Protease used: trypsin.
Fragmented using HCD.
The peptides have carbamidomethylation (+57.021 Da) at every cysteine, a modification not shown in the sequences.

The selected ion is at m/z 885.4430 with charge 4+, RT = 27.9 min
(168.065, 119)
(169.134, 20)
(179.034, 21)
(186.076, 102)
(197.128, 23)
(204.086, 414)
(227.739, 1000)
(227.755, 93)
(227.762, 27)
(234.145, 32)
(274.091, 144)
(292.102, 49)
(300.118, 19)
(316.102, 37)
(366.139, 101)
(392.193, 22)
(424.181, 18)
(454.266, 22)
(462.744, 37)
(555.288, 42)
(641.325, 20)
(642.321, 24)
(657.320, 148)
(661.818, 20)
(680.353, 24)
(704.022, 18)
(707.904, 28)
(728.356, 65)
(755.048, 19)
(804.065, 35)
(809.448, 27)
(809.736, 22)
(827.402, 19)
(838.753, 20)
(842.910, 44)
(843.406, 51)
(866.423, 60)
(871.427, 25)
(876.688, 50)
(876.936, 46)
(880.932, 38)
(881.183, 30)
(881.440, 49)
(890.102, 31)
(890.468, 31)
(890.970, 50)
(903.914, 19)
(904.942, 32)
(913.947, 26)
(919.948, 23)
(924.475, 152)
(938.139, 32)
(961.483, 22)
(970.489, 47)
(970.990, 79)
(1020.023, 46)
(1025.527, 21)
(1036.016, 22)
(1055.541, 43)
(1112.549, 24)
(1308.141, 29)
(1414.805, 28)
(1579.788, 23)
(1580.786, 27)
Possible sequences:
1. KEPVPAQTTDSRPSSSASLVASTESTPVAPGGPDSK, 90%
Molecular formula: C148H244N42O58; Monoisotopic mass: 3537.7435 Da; Precursor error: -0.2 ppm; Explained intensity: 26%; Cleavages seen: 11 of 35; Order not fixed by the main ion series: K1-V4, P5-S18, S22-E24, P27-V28, P30-D34, S35-K36
Peak assignments: 234.15: y2, 657.32: y7, 728.36: y8, 924.48: y10, 462.74: y10^2+, 1025.53: y11, 1112.55: y12, 454.27: b4, 913.95: b18^2+, 970.49: b19^2+, 1020.02: b20^2+, 680.35: b20^3+, 1055.54: b21^2+, 809.74: b24^3+, 838.75: b25^3+, 1308.14: b26^2+, 961.48: b29^3+, 904.94: b18-H2O^2+, 880.93: precursor-H2O^4+, 881.18: precursor-NH3^4+, 300.12: int(PDS), 424.18: int(PGGPD), 881.44: precursor-NH3^4+ iso1, 970.99: b19^2+ iso1